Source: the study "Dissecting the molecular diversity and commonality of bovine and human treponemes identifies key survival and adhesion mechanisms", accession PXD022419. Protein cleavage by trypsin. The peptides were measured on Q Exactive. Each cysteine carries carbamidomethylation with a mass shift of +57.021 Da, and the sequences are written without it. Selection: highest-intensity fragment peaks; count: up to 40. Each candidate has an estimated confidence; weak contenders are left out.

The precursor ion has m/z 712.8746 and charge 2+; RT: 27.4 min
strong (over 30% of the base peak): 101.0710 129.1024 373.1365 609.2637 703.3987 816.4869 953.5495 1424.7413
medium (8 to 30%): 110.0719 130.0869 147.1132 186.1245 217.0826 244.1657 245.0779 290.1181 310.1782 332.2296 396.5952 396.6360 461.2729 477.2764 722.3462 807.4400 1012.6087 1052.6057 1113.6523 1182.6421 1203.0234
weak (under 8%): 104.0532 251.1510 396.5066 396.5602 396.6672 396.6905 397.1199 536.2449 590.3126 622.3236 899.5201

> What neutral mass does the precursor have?
1423.735 Da = 2 × (m/z − 1.00728).

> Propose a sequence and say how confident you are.
DEQVHILEEGKK - very strong, 99%

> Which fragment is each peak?
immonium Q 101.0710; immonium H 110.0719; y1-H2O 129.1024; y1-NH3 130.0869; y1 147.1132; internal GK 186.1245; a2 217.0826; b2 245.0779; internal HI 251.1510; y3 332.2296; b3 373.1365; y4 461.2729; y8++ 477.2764; y5 590.3126; b5 609.2637; y6 703.3987; b6 722.3462; y7 816.4869; y8 953.5495; y9 1052.6057; precursor 1424.7413

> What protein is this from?
1-acyl-sn-glycerol-3-phosphate acyltransferase (FUT82_06700, A0AAE6ISZ9, Treponema phagedenis), residues 225 to 236; the same sequence is also encoded elsewhere (other genes: 1).

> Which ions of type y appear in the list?
y1, y3, y4, y5, y6, y7, y8 and y9.

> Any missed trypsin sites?
1 left uncut: after K11.